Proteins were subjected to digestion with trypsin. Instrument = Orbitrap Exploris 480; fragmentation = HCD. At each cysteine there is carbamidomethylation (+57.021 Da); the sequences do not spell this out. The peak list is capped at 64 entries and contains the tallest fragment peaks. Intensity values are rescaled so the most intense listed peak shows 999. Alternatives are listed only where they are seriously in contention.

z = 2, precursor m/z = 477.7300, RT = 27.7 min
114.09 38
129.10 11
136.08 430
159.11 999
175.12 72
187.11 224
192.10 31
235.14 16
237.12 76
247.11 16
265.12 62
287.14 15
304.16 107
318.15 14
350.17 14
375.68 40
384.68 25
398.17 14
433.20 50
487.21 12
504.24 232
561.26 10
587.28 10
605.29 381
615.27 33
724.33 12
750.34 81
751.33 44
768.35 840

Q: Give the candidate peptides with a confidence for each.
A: SVYTAEER
Confidence in the match: 99%
Other candidates: -

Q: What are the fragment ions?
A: 159.11 [a(2)] | 768.35 [y(6)] | 136.08 [immonium Y] | 605.29 [y(5)] | 504.24 [y(4)] | 187.11 [b(2)] | 304.16 [y(2)] | 750.34 [y(6)-H2O] | 237.12 [internal YT-CO] | 175.12 [y(1)] | 265.12 [internal YT] | 433.20 [y(3)] | 751.33 [y(6)-NH3] | 375.68 [y(6)-H2O++] | 384.68 [y(6)++] | 247.11 [internal YT-H2O] | 287.14 [y(2)-NH3] | 350.17 [b(3)] | 487.21 [y(4)-NH3] | 587.28 [y(5)-H2O]

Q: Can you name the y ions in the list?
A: y1, y2, y3, y4, y5 and y6.

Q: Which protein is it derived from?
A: LIM zinc-binding domain-containing protein (RvY_01180-1, A0A1D1UIZ4, Ramazzottius varieornatus), residues 17 to 24; the same sequence is also encoded elsewhere (other genes: 2).

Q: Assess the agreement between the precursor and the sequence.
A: That is an error of 0.0 ppm, since the calculated m/z is 477.7300.

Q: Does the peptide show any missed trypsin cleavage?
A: No, none.